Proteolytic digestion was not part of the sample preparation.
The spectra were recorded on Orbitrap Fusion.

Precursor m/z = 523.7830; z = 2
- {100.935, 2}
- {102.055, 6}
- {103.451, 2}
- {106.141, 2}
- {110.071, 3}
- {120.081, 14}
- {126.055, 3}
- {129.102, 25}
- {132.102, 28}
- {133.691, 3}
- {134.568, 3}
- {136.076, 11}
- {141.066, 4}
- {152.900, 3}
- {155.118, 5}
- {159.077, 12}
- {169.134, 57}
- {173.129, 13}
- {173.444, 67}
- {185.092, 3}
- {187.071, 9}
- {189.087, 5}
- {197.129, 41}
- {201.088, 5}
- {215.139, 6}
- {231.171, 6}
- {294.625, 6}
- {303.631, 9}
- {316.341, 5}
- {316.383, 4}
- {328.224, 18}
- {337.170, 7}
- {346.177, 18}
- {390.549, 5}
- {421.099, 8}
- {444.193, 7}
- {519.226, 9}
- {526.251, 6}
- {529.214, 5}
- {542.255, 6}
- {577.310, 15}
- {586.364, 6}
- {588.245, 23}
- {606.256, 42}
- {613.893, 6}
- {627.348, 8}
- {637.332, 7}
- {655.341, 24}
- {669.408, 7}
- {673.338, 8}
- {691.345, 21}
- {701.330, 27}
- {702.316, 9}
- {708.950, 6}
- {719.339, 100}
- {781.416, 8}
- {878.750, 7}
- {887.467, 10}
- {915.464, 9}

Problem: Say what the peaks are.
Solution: y_1 132.102, y_2 231.171, y_3 328.224, b_4 519.226, b_5 606.256, b_5 2+ 303.631, b_6 719.339, b_8 915.464, b_5-CH4SO 542.255, b_5-H2O 588.245, b_5-H2O 2+ 294.625, b_6-CH4SO 655.341, b_6-H2O 701.330, b_6-NH3 702.316, a_6 691.345, a_8 887.467, imm E 102.055

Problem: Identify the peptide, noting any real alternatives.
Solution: {"KENM(ox)SIPVI": "99%"}

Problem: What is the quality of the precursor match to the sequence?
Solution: We calculate m/z 523.7812, so the error is +3.5 ppm.